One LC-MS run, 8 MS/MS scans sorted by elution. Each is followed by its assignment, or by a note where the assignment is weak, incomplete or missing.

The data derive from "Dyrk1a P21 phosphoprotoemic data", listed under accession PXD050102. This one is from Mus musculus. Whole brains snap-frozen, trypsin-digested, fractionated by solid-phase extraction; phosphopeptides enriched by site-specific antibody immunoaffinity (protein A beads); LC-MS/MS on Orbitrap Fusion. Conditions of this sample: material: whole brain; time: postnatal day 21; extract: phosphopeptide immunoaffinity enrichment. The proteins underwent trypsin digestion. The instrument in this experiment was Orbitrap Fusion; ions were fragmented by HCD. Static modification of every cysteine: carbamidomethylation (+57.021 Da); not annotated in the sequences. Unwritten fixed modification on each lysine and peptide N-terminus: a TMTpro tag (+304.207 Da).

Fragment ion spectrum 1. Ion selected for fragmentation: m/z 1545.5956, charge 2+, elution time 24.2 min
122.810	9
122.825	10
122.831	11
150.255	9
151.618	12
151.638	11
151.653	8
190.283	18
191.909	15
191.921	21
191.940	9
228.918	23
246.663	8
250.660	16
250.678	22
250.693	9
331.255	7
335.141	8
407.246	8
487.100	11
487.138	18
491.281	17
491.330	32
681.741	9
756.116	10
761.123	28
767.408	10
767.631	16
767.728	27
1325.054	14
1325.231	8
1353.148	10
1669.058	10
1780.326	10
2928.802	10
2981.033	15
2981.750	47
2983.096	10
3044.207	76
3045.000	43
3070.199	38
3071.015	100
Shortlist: unknown

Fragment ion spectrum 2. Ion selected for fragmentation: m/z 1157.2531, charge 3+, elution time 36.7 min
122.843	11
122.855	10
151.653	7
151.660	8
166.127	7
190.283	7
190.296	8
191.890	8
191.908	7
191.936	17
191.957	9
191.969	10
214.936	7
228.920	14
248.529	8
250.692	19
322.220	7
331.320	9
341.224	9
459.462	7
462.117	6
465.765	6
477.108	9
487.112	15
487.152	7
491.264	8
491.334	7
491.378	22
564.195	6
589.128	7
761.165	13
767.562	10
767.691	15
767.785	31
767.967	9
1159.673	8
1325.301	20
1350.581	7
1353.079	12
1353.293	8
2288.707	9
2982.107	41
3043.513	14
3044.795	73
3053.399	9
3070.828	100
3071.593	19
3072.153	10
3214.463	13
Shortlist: unknown

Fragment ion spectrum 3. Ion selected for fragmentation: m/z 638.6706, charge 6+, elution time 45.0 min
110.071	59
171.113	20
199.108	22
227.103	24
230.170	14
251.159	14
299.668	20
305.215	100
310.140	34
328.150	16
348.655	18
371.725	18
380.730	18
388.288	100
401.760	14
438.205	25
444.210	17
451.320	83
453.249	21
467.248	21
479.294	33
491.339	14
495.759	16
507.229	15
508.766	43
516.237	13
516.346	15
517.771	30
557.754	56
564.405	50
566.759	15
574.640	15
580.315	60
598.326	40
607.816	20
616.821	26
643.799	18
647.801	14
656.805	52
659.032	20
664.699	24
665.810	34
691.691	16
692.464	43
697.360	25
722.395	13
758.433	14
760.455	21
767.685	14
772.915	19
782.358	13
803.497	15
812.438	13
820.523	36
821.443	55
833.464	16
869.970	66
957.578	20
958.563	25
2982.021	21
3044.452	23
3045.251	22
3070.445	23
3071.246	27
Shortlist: unassigned

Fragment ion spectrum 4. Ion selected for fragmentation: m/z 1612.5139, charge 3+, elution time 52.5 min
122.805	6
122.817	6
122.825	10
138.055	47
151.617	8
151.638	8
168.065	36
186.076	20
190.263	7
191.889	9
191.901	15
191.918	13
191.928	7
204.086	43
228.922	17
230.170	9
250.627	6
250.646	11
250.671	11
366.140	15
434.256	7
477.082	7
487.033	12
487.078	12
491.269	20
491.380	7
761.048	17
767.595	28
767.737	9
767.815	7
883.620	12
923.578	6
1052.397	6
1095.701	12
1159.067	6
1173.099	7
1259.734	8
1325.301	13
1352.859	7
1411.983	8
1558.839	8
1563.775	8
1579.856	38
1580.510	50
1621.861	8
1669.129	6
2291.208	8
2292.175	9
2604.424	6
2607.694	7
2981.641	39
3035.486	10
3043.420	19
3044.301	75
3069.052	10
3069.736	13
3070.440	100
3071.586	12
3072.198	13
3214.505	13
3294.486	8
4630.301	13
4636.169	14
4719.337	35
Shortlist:
1. EGKPEDEVEPEDEEKS[Phospho]DEDEKPDKK, probability 0.90
Mods: phosphorylation on S16
Chemical formula: C168[13C]42H339N36[15N]12O76P
Peak labels:
- b1, 434.256
- y2, 883.620
- b3, 923.578
- y4, 1095.701
- y16-H3PO4 2+, 1558.839
- prec-H3PO4 3+, 1579.856
- b9, 1621.861

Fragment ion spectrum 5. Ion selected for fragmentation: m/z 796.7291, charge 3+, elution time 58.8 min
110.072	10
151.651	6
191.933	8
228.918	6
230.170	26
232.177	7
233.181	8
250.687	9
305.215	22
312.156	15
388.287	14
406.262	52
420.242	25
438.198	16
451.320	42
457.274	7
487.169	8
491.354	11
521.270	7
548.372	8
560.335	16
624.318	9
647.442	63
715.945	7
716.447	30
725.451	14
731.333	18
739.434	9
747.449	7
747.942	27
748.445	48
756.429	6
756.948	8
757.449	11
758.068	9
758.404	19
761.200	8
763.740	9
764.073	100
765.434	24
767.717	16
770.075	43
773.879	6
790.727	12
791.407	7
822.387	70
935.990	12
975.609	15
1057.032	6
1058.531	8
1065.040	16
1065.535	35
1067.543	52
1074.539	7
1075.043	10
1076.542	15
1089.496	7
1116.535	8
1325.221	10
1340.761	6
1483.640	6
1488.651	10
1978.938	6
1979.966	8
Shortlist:
1. DYTGCSTSERLS[Phospho]PVK, probability 0.75
Peak labels:
- tag ion, 305.215
- b1, 420.242
- y1, 451.320
- y3, 647.442
- b10 2+, 731.333
- prec-H3PO4 3+, 764.073
- prec-H2O 3+, 790.727
- b12-H3PO4 2+, 822.387
- y14-H3PO4 2+, 935.990

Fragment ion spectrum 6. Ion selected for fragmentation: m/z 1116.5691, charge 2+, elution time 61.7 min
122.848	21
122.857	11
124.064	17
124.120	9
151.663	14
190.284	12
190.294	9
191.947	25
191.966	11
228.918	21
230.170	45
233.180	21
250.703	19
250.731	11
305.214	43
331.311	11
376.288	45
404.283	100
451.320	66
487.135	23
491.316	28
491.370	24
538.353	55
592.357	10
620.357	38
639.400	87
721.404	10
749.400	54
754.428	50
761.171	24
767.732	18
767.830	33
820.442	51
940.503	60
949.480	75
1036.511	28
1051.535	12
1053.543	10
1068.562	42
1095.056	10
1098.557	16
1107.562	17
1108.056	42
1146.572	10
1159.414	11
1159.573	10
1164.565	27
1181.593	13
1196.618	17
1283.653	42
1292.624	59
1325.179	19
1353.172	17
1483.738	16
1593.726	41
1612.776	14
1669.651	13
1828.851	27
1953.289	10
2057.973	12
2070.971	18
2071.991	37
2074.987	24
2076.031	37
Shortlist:
1. VSEEAESQQWDTSK, probability 0.99
Mods: only the fixed ones
Chemical formula: C83[13C]14H152N20[15N]4O35
Peak labels:
- tag ion, 305.214
- a1, 376.288
- b1, 404.283
- y1, 451.320
- b2, 491.316
- y2, 538.353
- a3, 592.357
- b3, 620.357
- y3, 639.400
- a4, 721.404
- b4, 749.400
- y4, 754.428
- b5, 820.442
- y5, 940.503
- b6, 949.480
- b7, 1036.511
- y6-NH3, 1051.535
- y6, 1068.562
- prec-H2O 2+, 1107.562
- prec-NH3 2+, 1108.056
- b8-H2O, 1146.572
- b8, 1164.565
- y7, 1196.618
- y8, 1283.653
- b9, 1292.624
- y10, 1483.738
- b11, 1593.726
- y11, 1612.776
- y13, 1828.851

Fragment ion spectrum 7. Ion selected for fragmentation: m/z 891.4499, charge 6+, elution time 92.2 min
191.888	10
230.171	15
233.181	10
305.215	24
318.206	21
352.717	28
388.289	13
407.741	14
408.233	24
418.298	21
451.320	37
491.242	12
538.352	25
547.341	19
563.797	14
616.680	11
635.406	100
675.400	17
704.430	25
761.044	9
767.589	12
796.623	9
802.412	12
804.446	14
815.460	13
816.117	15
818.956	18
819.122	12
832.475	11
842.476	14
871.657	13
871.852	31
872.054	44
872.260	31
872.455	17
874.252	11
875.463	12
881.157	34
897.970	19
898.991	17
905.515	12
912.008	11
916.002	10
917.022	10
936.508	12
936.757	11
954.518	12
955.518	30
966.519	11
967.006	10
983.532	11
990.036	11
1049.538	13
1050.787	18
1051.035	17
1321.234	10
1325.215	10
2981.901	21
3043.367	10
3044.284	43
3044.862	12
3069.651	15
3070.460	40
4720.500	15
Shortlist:
1. LFHFSKESVYAIPTM[Oxidation]AFSFLCHTSVLPIYCELQS[Phospho]PSK, probability 0.60
Peak labels:
- tag ion, 305.215
- y3 2+, 318.206
- y4-H3PO4 2+, 352.717
- b1, 418.298
- y1, 451.320
- y2, 538.352
- y3, 635.406
- y4-H3PO4, 704.430

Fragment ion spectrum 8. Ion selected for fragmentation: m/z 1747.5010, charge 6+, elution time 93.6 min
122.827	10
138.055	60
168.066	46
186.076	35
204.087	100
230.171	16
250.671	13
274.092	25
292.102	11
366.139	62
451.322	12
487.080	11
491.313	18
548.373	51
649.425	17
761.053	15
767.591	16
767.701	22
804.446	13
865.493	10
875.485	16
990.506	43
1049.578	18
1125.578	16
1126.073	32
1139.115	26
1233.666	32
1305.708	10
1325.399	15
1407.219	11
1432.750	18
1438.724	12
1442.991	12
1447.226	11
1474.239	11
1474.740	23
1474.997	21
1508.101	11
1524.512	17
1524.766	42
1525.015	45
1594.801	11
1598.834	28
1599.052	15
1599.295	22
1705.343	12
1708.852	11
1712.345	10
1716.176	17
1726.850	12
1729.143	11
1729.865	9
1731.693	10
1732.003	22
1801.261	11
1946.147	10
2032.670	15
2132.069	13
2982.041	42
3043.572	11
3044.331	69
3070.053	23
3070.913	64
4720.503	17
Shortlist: no peptide assigned